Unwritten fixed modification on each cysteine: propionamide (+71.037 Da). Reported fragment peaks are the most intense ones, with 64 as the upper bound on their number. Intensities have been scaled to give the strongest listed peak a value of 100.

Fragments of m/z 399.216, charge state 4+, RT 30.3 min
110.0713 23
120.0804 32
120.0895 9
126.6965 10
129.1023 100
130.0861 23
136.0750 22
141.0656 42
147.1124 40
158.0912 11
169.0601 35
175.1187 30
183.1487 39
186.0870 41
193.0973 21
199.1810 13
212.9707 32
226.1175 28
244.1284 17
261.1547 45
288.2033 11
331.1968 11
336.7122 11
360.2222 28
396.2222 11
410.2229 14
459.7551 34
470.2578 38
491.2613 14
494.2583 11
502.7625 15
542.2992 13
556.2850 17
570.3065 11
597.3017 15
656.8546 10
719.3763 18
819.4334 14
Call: ANPIDKHVEVMVNK (0.99)
Modified residues: none | Formula: C69H116N20O21S | Intensity explained: 52% | Backbone bonds with an ion: 9 of 13 | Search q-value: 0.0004 | Protein match: Sterol carrier protein 2 (SCP2, A0AAA9TLA7) | Location: 147-160 | Species: Bos taurus | Measured neutral mass: 1592.835 Da | Stretches of unproven order: A1-N2, P3-I4, K6-V8
Peak labels: {"imm H": 110.0713, "y1-18": 129.1023, "y1-17": 130.0861, "y1": 147.1124, "a2": 158.0912, "b2-17": 169.0601, "b2": 186.0870, "y2-17": 244.1284, "y2": 261.1547, "y3": 360.2222, "b4": 396.2222, "y12^3+": 470.2578, "y4": 491.2613, "b9^2+": 502.7625, "y9^2+": 542.2992, "y6": 719.3763}

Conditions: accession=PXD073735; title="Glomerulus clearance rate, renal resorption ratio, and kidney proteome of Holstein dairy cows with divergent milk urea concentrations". The biological source of the sample is Bos taurus. Experimental condition: strain: German Holstein; material: kidney cortex and medulla; medium: total mixed ration, 15% crude protein. Digestion enzyme: trypsin. Spectrometer: Q Exactive HF.